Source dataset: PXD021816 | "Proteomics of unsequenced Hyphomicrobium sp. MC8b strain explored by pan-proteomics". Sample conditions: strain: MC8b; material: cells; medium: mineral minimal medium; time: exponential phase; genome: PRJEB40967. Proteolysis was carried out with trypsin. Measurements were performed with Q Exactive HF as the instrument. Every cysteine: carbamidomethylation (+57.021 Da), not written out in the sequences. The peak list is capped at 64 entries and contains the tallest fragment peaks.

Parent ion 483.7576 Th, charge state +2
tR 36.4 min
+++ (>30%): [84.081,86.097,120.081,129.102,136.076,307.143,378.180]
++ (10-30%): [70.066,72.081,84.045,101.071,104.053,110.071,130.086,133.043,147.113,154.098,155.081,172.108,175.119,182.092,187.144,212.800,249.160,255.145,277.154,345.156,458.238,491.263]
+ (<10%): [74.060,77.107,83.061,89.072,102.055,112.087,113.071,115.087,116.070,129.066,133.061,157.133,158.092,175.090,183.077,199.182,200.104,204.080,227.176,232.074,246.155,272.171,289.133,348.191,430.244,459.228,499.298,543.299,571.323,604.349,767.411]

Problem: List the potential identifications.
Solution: QAYLLACK (0.99)

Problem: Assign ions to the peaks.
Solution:
ion	m/z
y1	147.113
y2	307.143
y3	378.180
y4	491.263
y5	604.349
y6	767.411
b2	200.104
y1-H2O	129.102
y1-NH3	130.086
y2-H2O	289.133
b2-H2O	182.092
b2-NH3	183.077
b3-H2O	345.156
b4-H2O	458.238
b4-NH3	459.228
b5-H2O	571.323
a1	101.071
a2	172.108
internal LL-CO	199.182
internal AC-CO	204.080
internal LL	227.176
internal AC	232.074
internal YL-CO	249.160
internal YL	277.154
internal AYL	348.191
imm. Q-NH3	84.045
imm. K-NH3	84.081
imm. L/I	86.097
imm. C(cam)	133.043
imm. Y	136.076

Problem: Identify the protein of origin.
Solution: Polyhydroxyalkanoate synthase (SAMN04488557_1554, A0A1I7NCB3, Hyphomicrobium facile), residues 135 to 142; number of other genes with the same peptide: 1.

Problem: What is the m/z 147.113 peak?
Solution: That peak, m/z 147.113, is y1: the last residue (K), charge 1+.